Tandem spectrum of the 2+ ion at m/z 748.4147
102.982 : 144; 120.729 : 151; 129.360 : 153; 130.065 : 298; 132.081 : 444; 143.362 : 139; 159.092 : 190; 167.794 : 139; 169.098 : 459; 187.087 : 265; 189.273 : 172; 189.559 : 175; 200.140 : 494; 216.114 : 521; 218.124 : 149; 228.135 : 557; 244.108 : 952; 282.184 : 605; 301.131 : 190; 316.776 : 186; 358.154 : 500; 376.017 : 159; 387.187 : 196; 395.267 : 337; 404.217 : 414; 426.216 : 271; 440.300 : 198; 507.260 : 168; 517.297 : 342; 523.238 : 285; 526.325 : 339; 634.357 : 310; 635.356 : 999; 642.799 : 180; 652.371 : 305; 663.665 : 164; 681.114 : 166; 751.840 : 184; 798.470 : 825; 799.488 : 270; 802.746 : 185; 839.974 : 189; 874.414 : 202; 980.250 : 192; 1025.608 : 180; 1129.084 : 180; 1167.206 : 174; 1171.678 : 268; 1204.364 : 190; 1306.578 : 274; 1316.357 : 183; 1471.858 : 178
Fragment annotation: 159.092 (imm. W); 216.114 (a2+); 244.108 (b2+); 282.184 (int(IPA)); 358.154 (b3+); 387.187 (y3-NH3+); 395.267 (int(IPAL)); 404.217 (y3+); 517.297 (y4+); 652.371 (int(PALLQE)); 798.470 (y7+); 1025.608 (y9+)
Assignment: GWNINIPALLQEK, probability 99%
Modifications: none; Molecular formula: C69H110N18O19; Monoisotopic mass: 1494.8195 Da; Error: -3.1 ppm; Matched intensity: 35%; Bonds covered: 6 of 12; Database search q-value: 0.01; Taxon: Homo sapiens; Neutral mass: 1494.815 Da; Order taken from the database: G1-W2, N5-I6, P7-L9, Q11-K13

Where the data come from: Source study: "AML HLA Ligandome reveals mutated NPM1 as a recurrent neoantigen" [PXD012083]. The analysed material came from Homo sapiens. Sample details: material: peripheral blood mononuclear cells; clinical group: acute myeloid leukemia; extract: HLA-bound peptides (immunoprecipitation). Protease digestion: not performed. Ion dissociation was performed by HCD.